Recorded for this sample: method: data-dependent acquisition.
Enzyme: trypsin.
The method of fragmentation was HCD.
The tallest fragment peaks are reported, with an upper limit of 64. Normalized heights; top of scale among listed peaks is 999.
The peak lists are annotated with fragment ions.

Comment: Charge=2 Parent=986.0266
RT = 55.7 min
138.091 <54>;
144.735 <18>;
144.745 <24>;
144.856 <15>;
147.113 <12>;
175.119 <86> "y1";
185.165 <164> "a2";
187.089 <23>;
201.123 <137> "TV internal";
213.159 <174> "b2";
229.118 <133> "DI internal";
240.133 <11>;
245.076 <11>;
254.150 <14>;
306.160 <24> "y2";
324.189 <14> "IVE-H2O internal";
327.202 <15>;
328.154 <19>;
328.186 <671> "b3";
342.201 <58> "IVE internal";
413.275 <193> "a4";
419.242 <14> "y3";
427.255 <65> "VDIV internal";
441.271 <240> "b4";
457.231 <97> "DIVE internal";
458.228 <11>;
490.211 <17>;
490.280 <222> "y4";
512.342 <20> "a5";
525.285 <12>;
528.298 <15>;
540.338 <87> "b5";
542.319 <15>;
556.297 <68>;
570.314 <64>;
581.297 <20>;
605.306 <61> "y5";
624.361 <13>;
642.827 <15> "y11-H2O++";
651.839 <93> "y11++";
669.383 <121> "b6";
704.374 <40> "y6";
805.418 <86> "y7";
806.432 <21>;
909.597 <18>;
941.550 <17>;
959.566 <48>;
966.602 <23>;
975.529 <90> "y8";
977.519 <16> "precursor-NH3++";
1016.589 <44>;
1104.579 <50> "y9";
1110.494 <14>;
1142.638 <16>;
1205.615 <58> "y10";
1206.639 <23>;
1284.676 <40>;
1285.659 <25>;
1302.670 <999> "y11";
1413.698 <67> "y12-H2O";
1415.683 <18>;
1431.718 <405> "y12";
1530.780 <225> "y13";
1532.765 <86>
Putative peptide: LVDIVEPTEK[Acetyl]TVDALMR - 0.90
Modified residues: acetylation on K10 | Chemical formula: C86H147N21O29S | Bonds covered: 15 of 16 | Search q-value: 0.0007 | Order taken from the database: L1-V2